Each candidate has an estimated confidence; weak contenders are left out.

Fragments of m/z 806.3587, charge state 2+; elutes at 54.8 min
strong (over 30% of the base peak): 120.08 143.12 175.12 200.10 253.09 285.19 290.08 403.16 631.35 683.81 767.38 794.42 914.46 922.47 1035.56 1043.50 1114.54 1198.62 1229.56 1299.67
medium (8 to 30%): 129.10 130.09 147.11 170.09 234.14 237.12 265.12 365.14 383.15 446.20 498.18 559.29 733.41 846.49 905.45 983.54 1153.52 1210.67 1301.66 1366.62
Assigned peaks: 175.12 is y1+ +R, 767.38 is y6+, 914.46 is y7+ +F, 1043.50 is y8+ +E, 1114.54 is y9+ +A, 1229.56 is y10+ +D, 1366.62 is y11+ +H, 683.81 is y11++, 383.15 is b3+ +NMH, 498.18 is b4+ +D, 365.14 is b3-H2O+, 446.20 is internal TC[Carbamidomethyl]AL, 120.08 is imm F
Interpretation: NMHDAEFTC[Carbamidomethyl]ALFR [0.99]
Modifications: carbamidomethylation on C9
Intensity explained: 37%
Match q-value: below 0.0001
Observed mass: 1610.703 Da
Likely interfering peptide: AAGITYIQYSNIAAR, charge 2, m/z 806.43; its peaks: 200.10 is b3+, 631.35 is y6+, 794.42 is y7+, 922.47 is y8+, 1035.56 is y9+, 1198.62 is y10+, 1299.67 is y11+

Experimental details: Species: Drosophila melanogaster. Experimental condition: material: flight muscle. Cleaved with trypsin. The measurements used Q Exactive HF as the mass spectrometer and HCD for fragmentation.